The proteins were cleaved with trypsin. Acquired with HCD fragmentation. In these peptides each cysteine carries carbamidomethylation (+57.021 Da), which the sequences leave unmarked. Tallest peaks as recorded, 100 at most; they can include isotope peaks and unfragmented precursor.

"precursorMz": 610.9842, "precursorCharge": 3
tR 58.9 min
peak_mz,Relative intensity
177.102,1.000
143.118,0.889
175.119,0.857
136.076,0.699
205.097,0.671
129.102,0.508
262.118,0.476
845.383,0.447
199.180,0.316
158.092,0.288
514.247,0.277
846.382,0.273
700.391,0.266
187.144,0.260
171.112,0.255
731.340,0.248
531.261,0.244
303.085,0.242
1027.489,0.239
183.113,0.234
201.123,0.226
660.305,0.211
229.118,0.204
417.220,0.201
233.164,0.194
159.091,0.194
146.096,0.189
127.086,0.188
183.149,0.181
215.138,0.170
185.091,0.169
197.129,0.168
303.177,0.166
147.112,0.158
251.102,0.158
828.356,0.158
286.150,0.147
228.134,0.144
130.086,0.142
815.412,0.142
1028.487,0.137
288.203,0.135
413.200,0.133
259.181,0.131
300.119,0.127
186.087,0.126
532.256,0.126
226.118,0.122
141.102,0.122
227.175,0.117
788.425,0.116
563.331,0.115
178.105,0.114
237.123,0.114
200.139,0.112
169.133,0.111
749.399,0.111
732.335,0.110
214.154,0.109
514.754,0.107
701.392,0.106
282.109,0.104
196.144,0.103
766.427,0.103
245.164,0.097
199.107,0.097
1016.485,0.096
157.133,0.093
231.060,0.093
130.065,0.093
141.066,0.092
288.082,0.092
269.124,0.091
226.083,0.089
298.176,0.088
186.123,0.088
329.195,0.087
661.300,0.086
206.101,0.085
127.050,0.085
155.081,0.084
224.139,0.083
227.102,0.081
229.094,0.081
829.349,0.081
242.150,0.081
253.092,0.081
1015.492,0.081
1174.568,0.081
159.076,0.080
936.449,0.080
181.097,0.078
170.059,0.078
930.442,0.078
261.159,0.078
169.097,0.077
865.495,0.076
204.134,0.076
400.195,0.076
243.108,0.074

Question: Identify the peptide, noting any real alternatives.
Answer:
- LDTTIIFPDDHFLQR	0.99

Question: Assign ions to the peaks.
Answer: y1-NH3 158.092 | y1 175.119 | a2 201.123 | b2 229.118 | y2-NH3 286.150 | y2 303.177 | b4-H2O 413.200 | y8^2+ 514.247 | y8^2+ 13C 514.754 | y4 563.331 | y5 700.391 | y5 13C 701.392 | y6 815.412 | y7 930.442 | y8 1027.489 | y8 13C 1028.487 | y9 1174.568